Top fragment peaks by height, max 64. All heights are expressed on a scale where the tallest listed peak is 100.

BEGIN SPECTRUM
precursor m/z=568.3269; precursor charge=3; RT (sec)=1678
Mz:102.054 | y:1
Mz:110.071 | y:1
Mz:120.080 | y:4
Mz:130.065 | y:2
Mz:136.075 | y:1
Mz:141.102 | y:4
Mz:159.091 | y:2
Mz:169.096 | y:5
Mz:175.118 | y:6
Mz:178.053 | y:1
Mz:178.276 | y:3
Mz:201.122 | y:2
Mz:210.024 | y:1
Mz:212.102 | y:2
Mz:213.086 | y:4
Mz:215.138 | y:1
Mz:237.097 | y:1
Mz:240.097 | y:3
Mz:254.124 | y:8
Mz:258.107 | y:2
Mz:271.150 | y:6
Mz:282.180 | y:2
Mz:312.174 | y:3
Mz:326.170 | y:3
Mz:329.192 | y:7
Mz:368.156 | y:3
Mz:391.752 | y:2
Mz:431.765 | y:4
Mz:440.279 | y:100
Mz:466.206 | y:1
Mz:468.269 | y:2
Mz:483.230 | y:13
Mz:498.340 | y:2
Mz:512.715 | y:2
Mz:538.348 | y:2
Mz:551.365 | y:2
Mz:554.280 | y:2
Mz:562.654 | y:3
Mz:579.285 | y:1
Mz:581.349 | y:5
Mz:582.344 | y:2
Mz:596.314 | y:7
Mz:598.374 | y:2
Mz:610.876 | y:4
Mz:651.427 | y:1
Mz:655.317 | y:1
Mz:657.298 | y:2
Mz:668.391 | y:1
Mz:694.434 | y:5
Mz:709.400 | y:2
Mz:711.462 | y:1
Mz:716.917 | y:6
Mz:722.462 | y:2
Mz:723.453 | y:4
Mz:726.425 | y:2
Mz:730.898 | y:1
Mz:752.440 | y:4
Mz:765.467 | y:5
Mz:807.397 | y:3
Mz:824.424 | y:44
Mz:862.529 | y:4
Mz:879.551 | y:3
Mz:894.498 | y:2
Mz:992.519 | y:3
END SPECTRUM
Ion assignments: 175.12 [y1+ +R], 329.19 [y3+ +PG], 598.37 [y5+ +LR], 711.46 [y6+ +I], 391.75 [y7++ +A], 879.55 [y8+ +P], 440.28 [y8++], 610.88 [y11++ +IID], 668.39 [y12++ +D], 716.92 [y13++ +P], 271.15 [b2+ +NR], 483.23 [b4+ +PD], 596.31 [b5+ +I], 709.40 [b6+ +I], 824.42 [b7+ +D], 992.52 [b9+ +PA], 468.27 [y4-NH3+], 581.35 [y5-NH3+], 694.43 [y6-NH3+], 765.47 [y7-NH3+], 862.53 [y8-NH3+], 431.77 [y8-NH3++], 254.12 [b2-NH3+], 466.21 [b4-NH3+], 579.29 [b5-NH3+], 807.40 [b7-NH3+], 562.65 [precursor-NH3+++], 141.10 [int(PA-CO)], 169.10 [int(PA)], 213.09 [int(PD)], 282.18 [int(PAI)], 326.17 [int(PDI)], 551.37 [int(PAILR)], 554.28 [int(PDIID)]
Possible sequences:
1) NRPDIIDPAILRPGR | 75%
2) NRPDLLDPALLRPGR | 20%

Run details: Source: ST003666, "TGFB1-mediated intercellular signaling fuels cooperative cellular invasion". Sample source (organism): Homo sapiens. Experimental condition: material: conditioned medium; strain: follower subpopulation. Protease for the digest: trypsin. Fragmentation: HCD; instrument: Thermo Orbitrap Fusion Lumos Tribrid.